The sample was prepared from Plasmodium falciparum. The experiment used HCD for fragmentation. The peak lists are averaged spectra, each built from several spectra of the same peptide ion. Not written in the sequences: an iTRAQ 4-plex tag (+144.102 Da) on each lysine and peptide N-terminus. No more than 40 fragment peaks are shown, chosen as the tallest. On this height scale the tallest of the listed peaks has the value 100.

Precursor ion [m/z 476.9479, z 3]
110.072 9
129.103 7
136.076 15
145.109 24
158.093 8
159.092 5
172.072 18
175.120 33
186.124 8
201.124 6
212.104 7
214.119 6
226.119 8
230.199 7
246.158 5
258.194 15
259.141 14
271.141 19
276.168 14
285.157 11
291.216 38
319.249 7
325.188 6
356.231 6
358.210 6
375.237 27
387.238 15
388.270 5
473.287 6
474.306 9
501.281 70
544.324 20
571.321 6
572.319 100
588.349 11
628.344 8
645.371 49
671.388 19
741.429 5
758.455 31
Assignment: LENAVIGNVVTR (prob. 0.99)
Matched intensity: 83%; Order not fixed by the main ion series: none
Fragment ions: y1 175.120 | y2 276.168 | y3 375.237 | y4 474.306 | y5 588.349 | y6 645.371 | y7 758.455 | b1 258.194 | b2 387.238 | b3 501.281 | b4 572.319 | b5 671.388 | y1-NH3 158.093 | y2-NH3 259.141 | y3-NH3 358.210 | y5-NH3 571.321 | y6-NH3 628.344 | y7-NH3 741.429 | a1 230.199 | a3 473.287 | a4 544.324 | GN internal 172.072 | NV-CO internal 186.124 | VT internal 201.124 | NV internal 214.119 | GNV internal 271.141 | NAV internal 285.157 | whole tag 145.109